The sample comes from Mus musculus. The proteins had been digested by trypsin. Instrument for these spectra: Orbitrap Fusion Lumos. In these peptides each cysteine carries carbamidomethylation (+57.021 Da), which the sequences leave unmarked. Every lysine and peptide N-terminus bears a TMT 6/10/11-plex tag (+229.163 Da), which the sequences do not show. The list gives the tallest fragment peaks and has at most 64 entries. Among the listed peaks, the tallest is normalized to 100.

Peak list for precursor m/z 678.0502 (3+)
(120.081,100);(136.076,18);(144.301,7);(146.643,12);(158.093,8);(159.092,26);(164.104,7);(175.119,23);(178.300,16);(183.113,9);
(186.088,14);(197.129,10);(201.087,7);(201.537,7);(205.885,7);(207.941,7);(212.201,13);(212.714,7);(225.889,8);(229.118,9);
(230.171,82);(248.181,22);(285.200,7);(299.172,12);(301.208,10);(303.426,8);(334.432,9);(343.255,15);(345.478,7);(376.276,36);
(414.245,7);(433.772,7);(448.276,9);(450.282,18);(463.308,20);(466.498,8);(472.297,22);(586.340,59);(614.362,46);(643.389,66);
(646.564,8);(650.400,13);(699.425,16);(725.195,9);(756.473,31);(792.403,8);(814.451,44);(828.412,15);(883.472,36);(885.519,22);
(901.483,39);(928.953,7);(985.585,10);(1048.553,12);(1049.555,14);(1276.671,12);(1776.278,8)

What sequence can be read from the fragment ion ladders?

The neutral mass of the precursor (m/z 678.0502, 3+) is 2031.129 Da.

y series, reading in from the C-terminus, initial value water plus a proton (19.018):
y1 175.119: +156.101 = R
y? 643.389: +468.270 = a gap that this step does not resolve
y? 756.473: +113.084 = L/I
y? 885.519: +129.046 = E
From the end of the y ladder to the whole peptide (MH+): 1146.62 = a gap that this step does not resolve

Start at 1.007 (a proton) and follow the b series from the N-terminus:
b1 343.255: +342.248 = L/I with the terminal +229.16
b2 472.297: +129.042 = E
b3 586.340: +114.043 = N
b4 699.425: +113.085 = L/I
b5 814.451: +115.026 = D
b6 901.483: +87.032 = S
b7 1048.553: +147.070 = F
b9 1276.671: +228.118 = tentatively D + L/I, or E + V, order unknown

Across the two ladders, b 1048.553 to the complement of y 885.519: 99.07 = V

Result: LENLDSFVEL[gap 468.270]R, incomplete where a mass is shown. Any L could be I.

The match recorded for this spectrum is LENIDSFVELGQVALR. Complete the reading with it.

468.270 = GQVAL (calculated 468.270)
Peptide mass: 2031.120 Da (calculated).

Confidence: 99%
Assignments: imm. F at 120.08, y1-NH3 at 158.09, y1 at 175.12, int. GQ at 186.09, int. ID at 229.12, whole tag at 230.17, int. LGQ at 299.17, b1 at 343.26, b2 at 472.30, b3 at 586.34, y6 at 643.39, b4 at 699.43, y7 at 756.47, b5 at 814.45, b6-H2O at 883.47, y8 at 885.52, b6 at 901.48, b7 at 1048.55, b7 isotope at 1049.56, b9 at 1276.67